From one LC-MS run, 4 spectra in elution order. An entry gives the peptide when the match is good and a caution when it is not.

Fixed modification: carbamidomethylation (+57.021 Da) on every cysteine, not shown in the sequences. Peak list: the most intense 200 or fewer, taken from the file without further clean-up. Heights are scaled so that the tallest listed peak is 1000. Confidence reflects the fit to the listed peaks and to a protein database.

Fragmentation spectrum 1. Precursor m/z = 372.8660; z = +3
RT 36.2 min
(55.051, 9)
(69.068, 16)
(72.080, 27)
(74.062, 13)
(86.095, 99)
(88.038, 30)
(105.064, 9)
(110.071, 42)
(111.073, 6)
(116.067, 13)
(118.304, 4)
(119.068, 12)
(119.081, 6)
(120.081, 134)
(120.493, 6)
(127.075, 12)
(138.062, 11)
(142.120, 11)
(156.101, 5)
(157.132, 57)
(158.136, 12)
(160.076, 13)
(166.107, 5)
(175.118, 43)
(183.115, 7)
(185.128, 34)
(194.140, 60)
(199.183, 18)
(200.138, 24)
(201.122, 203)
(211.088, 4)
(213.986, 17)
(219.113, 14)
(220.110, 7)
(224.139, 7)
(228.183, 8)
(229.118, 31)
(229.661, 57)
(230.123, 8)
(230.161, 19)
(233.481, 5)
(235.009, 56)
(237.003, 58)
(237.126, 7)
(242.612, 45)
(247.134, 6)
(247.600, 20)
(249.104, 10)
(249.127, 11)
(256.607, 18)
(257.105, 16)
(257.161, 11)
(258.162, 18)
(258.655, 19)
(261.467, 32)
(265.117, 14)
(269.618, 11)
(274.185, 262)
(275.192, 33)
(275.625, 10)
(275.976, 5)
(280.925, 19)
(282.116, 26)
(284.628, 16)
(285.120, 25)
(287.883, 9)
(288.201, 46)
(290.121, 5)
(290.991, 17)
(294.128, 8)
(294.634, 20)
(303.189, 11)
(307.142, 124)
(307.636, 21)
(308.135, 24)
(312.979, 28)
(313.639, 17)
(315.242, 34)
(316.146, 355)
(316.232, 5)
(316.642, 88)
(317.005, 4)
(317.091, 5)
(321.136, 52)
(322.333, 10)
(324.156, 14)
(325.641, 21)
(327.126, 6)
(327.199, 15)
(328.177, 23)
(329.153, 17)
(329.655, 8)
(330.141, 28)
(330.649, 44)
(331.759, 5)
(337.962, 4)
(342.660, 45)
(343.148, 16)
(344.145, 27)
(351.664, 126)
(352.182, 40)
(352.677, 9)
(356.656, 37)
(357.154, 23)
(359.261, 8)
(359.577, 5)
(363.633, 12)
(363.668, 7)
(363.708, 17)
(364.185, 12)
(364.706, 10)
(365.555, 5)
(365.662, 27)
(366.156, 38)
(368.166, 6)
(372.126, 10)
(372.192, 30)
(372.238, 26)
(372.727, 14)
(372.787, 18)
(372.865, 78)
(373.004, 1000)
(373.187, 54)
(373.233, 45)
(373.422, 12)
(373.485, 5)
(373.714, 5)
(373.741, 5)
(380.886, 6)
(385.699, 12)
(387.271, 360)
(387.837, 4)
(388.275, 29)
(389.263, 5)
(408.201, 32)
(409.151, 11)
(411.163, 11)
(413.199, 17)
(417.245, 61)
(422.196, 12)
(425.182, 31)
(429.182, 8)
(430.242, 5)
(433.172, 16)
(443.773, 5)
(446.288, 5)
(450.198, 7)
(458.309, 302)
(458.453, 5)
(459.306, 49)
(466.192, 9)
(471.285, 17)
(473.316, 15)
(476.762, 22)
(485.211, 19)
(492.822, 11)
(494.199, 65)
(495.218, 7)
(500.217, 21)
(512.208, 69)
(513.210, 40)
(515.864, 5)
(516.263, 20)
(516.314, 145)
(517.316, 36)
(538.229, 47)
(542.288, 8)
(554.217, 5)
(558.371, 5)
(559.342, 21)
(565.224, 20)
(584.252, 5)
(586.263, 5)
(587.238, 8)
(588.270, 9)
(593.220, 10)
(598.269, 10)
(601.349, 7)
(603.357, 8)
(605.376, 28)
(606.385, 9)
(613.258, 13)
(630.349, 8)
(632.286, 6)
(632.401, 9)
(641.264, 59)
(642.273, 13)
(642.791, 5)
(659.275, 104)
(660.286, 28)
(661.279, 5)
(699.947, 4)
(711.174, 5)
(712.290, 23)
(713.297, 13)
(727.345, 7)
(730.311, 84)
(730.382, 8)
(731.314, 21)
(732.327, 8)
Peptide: SGHETFALVR
Est. probability: 99%
Precursor error: +3.4 ppm | Order taken from the database: S1-H3
Interpreted peaks: imm. V 72.080 | imm. L/I 86.095 | imm. H 110.071 | imm. F 120.081 | internal-AL-CO 157.132 | internal-AL-CO M+1 158.136 | y_1 175.118 | internal-AL 185.128 | y_3++ 194.140 | internal-FA 219.113 | y_4++ 229.661 | y_4++ M+1 230.161 | b_5-H2O++ 247.600 | b_5++ 256.607 | y_2-NH3 257.161 | y_2 274.185 | y_2 M+1 275.192 | b_3 282.116 | y_5++ 303.189 | b_6-H2O++ 321.136 | b_6++ 330.141 | b_7-H2O++ 356.656 | b_7-H2O++ M+1 357.154 | b_7++ 365.662 | parent+++ 372.865 | y_3 387.271 | y_3 M+1 388.275 | b_4 411.163 | b_8-H2O++ 413.199 | b_8++ 422.196 | y_4 458.309 | b_5-H2O 494.199 | b_5 512.208 | b_5 M+1 513.210 | y_5 605.376 | y_5 M+1 606.385 | b_6-H2O 641.264 | b_6-H2O M+1 642.273 | b_6 659.275 | b_7-H2O 712.290 | b_7-H2O M+1 713.297 | b_7 730.311 | b_7 M+1 731.314

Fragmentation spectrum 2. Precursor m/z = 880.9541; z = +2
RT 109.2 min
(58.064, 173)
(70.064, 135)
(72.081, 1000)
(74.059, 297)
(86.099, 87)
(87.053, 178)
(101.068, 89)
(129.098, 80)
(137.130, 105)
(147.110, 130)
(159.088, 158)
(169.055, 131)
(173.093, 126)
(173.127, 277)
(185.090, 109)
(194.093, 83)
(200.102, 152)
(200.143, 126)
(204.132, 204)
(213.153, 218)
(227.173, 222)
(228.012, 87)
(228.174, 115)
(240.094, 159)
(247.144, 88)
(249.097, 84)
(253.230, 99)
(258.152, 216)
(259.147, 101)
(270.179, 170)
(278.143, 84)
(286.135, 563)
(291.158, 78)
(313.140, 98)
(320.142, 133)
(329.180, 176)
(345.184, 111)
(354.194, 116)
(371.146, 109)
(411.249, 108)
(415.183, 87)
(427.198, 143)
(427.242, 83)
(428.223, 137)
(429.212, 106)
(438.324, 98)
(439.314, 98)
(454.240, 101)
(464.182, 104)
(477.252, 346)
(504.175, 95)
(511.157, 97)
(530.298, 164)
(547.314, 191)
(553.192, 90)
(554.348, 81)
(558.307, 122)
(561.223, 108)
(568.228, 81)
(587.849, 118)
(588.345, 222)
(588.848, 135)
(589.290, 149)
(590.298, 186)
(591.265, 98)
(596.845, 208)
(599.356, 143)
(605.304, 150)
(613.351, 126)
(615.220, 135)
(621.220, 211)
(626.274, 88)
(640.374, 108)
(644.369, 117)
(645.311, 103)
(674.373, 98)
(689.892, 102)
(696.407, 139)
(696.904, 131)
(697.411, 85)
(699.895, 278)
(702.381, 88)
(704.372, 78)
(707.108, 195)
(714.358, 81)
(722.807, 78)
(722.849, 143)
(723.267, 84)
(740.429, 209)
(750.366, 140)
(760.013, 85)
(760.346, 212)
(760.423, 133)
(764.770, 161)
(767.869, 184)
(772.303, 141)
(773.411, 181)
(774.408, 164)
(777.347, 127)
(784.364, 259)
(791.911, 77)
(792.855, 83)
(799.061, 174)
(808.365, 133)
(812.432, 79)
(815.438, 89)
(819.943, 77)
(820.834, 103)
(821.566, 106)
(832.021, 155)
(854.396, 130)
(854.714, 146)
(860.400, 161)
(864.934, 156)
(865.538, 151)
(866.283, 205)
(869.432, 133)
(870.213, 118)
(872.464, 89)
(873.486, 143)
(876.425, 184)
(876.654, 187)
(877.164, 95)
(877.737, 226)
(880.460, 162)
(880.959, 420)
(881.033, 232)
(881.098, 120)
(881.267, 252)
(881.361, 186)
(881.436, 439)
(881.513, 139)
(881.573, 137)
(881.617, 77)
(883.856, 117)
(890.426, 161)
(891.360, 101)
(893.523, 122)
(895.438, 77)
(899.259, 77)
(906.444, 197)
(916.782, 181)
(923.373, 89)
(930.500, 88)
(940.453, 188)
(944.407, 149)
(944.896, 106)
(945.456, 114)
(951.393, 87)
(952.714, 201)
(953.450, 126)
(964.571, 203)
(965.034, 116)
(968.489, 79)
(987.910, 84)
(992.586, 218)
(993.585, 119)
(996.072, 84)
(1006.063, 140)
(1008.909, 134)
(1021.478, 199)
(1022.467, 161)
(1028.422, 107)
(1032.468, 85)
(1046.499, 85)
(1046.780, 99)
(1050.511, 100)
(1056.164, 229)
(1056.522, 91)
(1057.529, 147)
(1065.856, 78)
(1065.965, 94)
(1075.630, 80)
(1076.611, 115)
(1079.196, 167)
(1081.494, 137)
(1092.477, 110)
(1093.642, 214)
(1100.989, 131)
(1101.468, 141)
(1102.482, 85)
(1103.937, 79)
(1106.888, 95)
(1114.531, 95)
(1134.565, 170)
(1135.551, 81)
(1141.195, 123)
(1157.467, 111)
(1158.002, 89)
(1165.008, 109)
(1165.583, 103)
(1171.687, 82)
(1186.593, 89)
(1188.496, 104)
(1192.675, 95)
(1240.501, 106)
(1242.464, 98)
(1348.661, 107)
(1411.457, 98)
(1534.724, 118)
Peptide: ILWDVIMDAVQWSGK
Est. probability: 99%
Precursor error: -1.7 ppm | Order taken from the database: D4-V5, D8-A9, W12-S13
Interpreted peaks: imm. V 72.081 | imm. L/I 86.099 | y_1 147.110 | imm. W 159.088 | y_2 204.132 | b_2 227.173 | y_4 477.252 | y_5 605.304 | y_6 704.372 | b_6 740.429 | y_13++ 767.869 | y_8 890.426 | b_8-H2O 968.489 | y_9 1021.478 | b_9 1057.529 | y_10 1134.565 | y_12 1348.661 | y_13 1534.724

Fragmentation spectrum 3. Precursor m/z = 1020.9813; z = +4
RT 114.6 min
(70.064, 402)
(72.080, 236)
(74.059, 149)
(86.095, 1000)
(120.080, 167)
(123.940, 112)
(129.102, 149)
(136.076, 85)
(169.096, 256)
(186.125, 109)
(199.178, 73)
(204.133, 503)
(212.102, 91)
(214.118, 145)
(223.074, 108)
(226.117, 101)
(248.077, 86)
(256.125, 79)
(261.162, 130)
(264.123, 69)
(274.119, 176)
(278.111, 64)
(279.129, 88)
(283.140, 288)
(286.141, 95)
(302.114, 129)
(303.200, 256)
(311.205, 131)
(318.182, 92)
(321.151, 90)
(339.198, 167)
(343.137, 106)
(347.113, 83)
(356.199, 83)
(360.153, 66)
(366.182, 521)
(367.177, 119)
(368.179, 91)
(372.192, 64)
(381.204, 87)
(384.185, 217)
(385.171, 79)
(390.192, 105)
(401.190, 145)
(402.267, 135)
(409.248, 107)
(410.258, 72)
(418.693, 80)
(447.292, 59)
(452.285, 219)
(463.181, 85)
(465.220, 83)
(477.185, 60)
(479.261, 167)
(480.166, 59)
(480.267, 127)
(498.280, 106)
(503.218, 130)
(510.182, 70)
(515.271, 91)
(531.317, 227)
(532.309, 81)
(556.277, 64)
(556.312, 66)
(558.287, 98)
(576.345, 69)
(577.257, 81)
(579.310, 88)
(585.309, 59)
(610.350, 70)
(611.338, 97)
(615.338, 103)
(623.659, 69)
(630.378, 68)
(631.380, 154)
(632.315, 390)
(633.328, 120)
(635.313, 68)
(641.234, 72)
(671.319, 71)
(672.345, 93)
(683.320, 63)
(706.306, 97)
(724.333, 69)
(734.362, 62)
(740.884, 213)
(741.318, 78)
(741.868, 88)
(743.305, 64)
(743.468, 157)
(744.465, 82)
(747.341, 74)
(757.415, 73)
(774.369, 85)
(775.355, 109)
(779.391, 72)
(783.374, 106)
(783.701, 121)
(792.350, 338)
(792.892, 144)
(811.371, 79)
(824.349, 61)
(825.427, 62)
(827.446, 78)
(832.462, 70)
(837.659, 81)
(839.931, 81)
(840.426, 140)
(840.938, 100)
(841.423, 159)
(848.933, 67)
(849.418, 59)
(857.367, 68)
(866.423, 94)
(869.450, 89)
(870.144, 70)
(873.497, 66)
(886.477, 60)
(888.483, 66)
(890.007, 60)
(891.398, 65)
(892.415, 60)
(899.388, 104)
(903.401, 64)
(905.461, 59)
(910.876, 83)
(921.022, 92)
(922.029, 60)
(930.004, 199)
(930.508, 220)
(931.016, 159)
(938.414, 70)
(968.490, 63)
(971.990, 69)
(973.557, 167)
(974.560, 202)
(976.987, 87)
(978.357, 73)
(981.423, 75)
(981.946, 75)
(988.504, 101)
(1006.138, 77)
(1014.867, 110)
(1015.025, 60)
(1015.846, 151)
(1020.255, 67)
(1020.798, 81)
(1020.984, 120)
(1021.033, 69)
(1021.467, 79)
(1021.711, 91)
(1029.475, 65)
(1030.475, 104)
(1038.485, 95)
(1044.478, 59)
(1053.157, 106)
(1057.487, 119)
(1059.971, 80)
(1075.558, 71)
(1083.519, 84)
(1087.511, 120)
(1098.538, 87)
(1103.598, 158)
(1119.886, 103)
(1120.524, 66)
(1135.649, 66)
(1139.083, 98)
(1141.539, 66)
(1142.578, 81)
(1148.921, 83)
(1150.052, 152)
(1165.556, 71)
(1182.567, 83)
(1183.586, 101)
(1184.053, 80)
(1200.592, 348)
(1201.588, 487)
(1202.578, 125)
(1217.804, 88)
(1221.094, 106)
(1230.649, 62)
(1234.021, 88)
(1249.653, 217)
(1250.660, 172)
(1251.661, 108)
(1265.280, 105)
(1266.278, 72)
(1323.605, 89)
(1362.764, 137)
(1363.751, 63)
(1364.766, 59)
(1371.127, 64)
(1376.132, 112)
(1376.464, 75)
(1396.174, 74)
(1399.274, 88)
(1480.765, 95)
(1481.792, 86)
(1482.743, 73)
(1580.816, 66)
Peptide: DWVLGTPEGTWVSMGVYSDGSYNVPAGLIYSFPVTCR
Est. probability: 60%
Not ruled out: anything else (40%)
Interpreted peaks: imm. P 70.064 | imm. V 72.080 | imm. T 74.059 | imm. L/I 86.095 | imm. F 120.080 | imm. Y 136.076 | internal-PAG 226.117 | a_2 274.119 | b_2 302.114 | internal-GTPE 385.171 | y_6++ 390.192 | b_3 401.190 | internal-PAGLI 452.285 | y_5 632.315 | b_6 672.345 | y_13++ 740.884 | y_6 779.391 | y_7 866.423 | parent++++ 1020.984 | y_8 1029.475 | b_10-H2O 1038.485 | y_9 1142.578 | y_21++ 1183.586 | y_13 1480.765
Probable co-eluting peptide: LGYGEQGSPPTIPGGATLIFETELVEVVGK/3 at m/z 1020.21, with y_2 204.133 | y_5 531.317 | y_7 743.468 | b_8 792.350 | y_9 973.557 | b_11 1087.511 | b_12 1200.592 | y_12 1362.764

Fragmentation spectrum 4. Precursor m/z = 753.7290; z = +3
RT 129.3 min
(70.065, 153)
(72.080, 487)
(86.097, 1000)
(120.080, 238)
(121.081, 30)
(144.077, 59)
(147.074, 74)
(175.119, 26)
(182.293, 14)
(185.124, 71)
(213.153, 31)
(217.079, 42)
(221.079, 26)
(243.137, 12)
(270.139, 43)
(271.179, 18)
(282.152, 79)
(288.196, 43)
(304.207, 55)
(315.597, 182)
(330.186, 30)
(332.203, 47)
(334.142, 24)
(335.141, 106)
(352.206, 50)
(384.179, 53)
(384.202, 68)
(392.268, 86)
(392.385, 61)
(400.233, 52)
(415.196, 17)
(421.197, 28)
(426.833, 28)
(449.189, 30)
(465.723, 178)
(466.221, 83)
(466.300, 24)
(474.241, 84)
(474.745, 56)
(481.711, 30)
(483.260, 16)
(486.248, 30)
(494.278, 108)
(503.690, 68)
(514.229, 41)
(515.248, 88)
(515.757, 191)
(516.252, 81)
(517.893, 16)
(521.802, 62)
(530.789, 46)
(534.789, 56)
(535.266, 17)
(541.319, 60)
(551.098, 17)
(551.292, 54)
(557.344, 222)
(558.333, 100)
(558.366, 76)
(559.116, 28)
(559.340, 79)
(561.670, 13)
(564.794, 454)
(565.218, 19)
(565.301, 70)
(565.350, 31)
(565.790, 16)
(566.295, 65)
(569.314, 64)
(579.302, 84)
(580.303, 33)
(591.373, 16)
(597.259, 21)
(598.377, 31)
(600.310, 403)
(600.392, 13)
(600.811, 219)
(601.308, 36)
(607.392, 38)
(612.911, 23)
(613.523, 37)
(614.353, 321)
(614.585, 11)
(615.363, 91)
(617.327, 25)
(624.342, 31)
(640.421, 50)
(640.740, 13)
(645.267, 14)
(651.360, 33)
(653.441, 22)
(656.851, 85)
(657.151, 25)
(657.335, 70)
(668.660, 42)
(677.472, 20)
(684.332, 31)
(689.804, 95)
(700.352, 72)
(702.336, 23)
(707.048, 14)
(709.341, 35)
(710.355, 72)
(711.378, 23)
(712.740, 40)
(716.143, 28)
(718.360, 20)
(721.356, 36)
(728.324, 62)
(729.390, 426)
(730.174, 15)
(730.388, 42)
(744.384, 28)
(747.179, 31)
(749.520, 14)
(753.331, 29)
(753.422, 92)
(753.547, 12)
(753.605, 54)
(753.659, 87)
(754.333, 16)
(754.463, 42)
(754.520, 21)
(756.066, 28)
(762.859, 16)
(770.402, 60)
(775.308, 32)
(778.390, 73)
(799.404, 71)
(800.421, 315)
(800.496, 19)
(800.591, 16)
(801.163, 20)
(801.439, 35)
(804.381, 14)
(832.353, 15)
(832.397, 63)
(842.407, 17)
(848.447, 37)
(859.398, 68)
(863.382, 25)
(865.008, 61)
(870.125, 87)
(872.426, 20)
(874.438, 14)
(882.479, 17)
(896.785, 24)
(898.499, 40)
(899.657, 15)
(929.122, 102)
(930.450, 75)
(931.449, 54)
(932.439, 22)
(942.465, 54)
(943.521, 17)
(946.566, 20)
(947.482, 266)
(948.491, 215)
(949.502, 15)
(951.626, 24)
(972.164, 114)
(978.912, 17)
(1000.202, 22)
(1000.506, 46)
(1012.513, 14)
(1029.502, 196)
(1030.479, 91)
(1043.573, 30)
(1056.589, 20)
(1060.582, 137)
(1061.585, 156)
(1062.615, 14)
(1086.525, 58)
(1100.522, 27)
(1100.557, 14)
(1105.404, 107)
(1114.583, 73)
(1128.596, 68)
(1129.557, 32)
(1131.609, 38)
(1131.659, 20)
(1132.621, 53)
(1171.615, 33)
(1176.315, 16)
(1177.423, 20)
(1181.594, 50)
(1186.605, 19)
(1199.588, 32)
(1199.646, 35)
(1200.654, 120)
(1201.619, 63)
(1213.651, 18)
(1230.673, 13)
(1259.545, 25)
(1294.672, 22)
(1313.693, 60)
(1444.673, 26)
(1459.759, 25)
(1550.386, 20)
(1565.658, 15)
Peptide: MPDVAMTLAVVALFADGPTAIR
Est. probability: 90%
Precursor error: -6.7 ppm | Order taken from the database: M1-A5, T7-L8, P18-A20
Interpreted peaks: imm. P 70.065 | imm. V 72.080 | imm. L/I 86.097 | imm. F 120.080 | y_1 175.119 | y_2-NH3 271.179 | y_2 288.196 | y_9++ 474.241 | y_9++ M+1 474.745 | b_5 514.229 | y_10++ 530.789 | y_5 557.344 | y_6 614.353 | y_6 M+1 615.363 | b_6 645.267 | y_13-NH3++ 656.851 | y_7-H2O 711.378 | b_7-H2O 728.324 | y_7 729.390 | y_7 M+1 730.388 | y_8 800.421 | b_8 859.398 | b_9 930.450 | b_9 M+1 931.449 | y_9 947.482 | y_9 M+1 948.491 | y_9 M+2 949.502 | b_10 1029.502 | y_10 1060.582 | y_10 M+1 1061.585 | y_11-NH3 1114.583 | b_11 1128.596 | y_11 1131.609 | y_11 M+1 1132.621 | a_12 1171.615 | b_12-H2O 1181.594 | b_12 1199.588 | y_12-NH3 1213.651 | y_12 1230.673 | b_13-H2O 1294.672 | b_14 1459.759

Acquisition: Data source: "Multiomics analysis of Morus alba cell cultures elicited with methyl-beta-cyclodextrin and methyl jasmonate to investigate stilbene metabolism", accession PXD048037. Taxonomy: Morus alba. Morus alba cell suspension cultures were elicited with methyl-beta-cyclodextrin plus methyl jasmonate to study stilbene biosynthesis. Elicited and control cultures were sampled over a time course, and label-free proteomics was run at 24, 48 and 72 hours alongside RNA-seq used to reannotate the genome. Experimental condition: material: suspension culture cells; extract: total protein, phenol extraction, tryptic digest; time: 72 h. Proteolysis: trypsin. Instrument and fragmentation method: 6550 iFunnel Q-TOF LC/MS, CID.